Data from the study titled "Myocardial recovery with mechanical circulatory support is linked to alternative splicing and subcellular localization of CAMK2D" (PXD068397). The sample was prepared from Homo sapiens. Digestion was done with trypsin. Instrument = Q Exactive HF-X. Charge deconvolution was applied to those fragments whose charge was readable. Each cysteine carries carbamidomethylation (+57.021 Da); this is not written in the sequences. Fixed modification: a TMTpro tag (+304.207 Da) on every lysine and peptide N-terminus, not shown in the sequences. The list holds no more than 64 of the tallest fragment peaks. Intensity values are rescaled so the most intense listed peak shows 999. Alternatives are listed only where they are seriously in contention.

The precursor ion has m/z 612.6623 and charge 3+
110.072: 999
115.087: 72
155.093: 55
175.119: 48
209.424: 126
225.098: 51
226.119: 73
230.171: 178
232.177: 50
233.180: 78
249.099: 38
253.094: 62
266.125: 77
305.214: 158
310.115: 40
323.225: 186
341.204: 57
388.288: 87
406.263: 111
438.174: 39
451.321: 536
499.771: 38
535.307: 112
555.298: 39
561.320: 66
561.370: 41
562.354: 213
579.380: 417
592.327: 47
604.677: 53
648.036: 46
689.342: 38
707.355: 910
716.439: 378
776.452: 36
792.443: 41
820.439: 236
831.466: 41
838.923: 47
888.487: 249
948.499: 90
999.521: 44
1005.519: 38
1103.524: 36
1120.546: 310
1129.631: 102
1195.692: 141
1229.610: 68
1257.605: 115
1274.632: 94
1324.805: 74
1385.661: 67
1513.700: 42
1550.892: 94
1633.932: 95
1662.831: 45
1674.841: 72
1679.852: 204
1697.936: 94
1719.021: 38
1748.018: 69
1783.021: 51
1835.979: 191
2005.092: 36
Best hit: TEGDLQGDHQK
Confidence in the match: 99%
Chemical formula: C65[13C]14H128N18[15N]4O27
Calculated mass: 1834.9670 Da
Precursor mass error: -1.1 ppm
Intensity explained: 70%
Cleavages seen: 10 of 10
From protein: Complex I intermediate-associated protein 30, mitochondrial (NDUFAF1, Q9Y375)
Residues whose order the peaks leave open: none
Peaks accounted for:
ion	m/z
immonium H	110.07
internal DH-CO	225.10
internal DH	253.09
internal HQ	266.13
whole tag	305.21
internal GDH	310.12
b1	406.26
internal QGDH	438.17
y1	451.32
y6-H2O^2+	499.77
b2	535.31
y2-H2O	561.37
y2-NH3	562.35
y2	579.38
b3	592.33
b4-H2O	689.34
b4	707.36
y3	716.44
a5	792.44
b5	820.44
y4	831.47
y5	888.49
b6	948.50
y6-NH3	999.52
b7	1005.52
b8-NH3	1103.52
b8	1120.55
y7	1129.63
a9	1229.61
b9	1257.61
b10	1385.66
precursor	1835.98